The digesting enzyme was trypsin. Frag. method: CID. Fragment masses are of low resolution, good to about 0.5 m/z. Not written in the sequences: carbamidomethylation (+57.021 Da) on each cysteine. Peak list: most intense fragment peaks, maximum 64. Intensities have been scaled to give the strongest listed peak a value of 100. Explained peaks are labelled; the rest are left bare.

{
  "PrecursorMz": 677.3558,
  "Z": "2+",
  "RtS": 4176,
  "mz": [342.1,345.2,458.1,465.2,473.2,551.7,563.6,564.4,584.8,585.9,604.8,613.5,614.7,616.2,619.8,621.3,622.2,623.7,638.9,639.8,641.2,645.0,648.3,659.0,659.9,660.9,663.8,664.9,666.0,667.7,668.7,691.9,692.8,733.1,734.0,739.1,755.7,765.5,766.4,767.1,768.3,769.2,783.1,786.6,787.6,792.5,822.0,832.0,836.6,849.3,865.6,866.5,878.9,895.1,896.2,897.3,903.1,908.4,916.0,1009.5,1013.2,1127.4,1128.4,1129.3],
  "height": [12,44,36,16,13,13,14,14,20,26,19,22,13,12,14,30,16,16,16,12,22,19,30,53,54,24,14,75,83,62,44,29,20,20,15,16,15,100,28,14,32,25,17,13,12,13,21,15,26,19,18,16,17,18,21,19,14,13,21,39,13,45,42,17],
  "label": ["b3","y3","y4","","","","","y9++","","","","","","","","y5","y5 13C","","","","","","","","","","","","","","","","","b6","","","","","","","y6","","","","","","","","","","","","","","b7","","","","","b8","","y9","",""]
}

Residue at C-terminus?
Arginine, written R.

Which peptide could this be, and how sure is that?
LLDDEFYIGLR
Confidence: confident

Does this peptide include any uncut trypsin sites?
None were missed.

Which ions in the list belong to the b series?
b3, b6, b7 and b8.

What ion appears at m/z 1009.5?
That's b8 at m/z 1009.5, in other words the first 8 residues (LLDDEFYI), charge 1+.

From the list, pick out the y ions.
y3, y4, y5, y6 and y9.